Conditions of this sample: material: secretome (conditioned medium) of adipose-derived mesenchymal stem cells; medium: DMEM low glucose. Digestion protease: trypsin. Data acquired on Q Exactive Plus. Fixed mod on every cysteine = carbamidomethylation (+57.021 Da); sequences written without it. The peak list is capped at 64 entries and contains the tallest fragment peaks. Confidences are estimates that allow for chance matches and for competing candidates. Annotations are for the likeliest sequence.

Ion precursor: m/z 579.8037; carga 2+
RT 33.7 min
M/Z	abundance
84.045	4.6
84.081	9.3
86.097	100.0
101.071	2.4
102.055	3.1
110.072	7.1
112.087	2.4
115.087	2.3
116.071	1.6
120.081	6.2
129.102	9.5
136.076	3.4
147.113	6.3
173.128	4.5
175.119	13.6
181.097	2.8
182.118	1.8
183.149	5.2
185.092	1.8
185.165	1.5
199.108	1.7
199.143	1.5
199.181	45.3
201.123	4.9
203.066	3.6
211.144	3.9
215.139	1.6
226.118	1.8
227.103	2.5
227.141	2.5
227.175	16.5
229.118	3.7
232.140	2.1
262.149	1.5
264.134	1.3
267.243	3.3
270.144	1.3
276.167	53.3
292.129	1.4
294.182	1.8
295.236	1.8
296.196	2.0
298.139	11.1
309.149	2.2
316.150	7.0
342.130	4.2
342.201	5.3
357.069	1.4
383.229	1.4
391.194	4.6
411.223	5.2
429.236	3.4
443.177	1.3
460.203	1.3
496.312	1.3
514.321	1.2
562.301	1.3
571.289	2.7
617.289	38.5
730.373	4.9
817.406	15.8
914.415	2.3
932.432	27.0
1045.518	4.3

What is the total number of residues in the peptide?
The peptide has 10 residues.

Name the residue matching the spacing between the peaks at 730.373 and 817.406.
The two peaks differ by 87.033; this matches serine (S), residue mass 87.032.

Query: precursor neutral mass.
Using (m/z − 1.00728) × 2, the mass is 1157.593 Da.

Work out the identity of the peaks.
E-H2O immonium (84.045) | L/I immonium (86.097) | E immonium (102.055) | R-NH3 immonium (112.087) | int(SL-CO) (173.128) | y1 (175.119) | a2 (185.165) | int(PE-CO) (199.108) | int(SL) (201.123) | int(PE) (227.103) | int(VE) (229.118) | y2 (276.167) | int(VES-H2O) (298.139) | y5++ (309.149) | int(VES) (316.150) | int(DPE) (342.130) | b3 (342.201) | b4-H2O (411.223) | b4 (429.236) | int(DPET) (443.177) | precursor-NH3++ (571.289) | y5 (617.289) | y6 (730.373) | y7 (817.406) | y9 (1045.518)

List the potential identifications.
LVESLDPETR
Match probability: 0.95